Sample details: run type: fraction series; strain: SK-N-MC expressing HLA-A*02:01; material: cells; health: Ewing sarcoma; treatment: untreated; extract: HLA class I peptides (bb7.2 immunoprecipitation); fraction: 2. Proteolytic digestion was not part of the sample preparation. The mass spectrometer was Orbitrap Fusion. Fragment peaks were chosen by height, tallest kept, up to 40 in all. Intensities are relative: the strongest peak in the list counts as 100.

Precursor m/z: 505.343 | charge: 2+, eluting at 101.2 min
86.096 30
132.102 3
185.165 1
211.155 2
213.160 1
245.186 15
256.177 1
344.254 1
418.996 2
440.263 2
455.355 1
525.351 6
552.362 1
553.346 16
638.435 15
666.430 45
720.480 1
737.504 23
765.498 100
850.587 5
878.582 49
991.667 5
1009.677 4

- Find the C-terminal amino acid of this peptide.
  Leucine or isoleucine [L/I].

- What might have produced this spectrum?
  #1 RVPSLLVLL (confidence 99%)

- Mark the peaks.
  86.096,imm L/I
132.102,y_1
185.165,int(LV-CO)
213.160,int(LV)
245.186,y_2
256.177,b_2
344.254,y_3
440.263,b_4
525.351,a_5
553.346,b_5
638.435,a_6
666.430,b_6
737.504,a_7
765.498,b_7
850.587,a_8
878.582,b_8
1009.677,parent

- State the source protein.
  Peptidyl-glycine alpha-amidating monooxygenase (PAM, P19021), residues 4 to 12.

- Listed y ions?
  y1, y2 and y3.

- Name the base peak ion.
  The peak at m/z 765.498 comes from b_7, that is, the first 7 residues (RVPSLLV), charge 1+.